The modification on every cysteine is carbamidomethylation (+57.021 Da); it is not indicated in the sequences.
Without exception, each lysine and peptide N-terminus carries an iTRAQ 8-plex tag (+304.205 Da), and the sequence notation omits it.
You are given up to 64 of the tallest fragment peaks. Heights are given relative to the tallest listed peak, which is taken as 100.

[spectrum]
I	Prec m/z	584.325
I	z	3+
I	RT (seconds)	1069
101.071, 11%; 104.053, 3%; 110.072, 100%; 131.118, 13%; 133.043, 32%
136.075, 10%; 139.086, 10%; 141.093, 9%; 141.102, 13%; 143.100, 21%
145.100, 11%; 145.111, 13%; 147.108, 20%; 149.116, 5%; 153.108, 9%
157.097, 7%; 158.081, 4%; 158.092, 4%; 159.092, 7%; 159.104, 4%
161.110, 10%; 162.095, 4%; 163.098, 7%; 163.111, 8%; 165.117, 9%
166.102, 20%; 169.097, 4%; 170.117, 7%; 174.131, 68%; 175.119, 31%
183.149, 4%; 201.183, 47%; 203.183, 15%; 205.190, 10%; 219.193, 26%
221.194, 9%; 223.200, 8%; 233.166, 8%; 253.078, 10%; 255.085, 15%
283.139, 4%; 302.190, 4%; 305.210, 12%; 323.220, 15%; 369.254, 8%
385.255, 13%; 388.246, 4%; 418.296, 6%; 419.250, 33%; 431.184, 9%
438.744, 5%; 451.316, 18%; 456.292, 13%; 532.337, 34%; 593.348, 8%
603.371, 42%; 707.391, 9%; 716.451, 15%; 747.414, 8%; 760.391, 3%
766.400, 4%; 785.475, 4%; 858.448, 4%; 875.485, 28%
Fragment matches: H immonium 110.072, C(cam) immonium 133.043, y1-NH3 158.092, y1 175.119, internal-PAN 283.139, tag ion 305.210, y3 385.255, b1 419.250, y4 456.292, b2 532.337, y5 593.348, b3 603.371, y6 707.391, b4 716.451, y8-NH3 858.448, y8 875.485
Best hit: NLALCPANHAPLR
Certainty: 0.99
Alternatives: nothing close
Modifications: only the fixed ones | Calculated monoisotopic mass: 1749.9615 Da | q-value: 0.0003

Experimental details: Proteins were cut into peptides with trypsin. MS instrument: Q Exactive.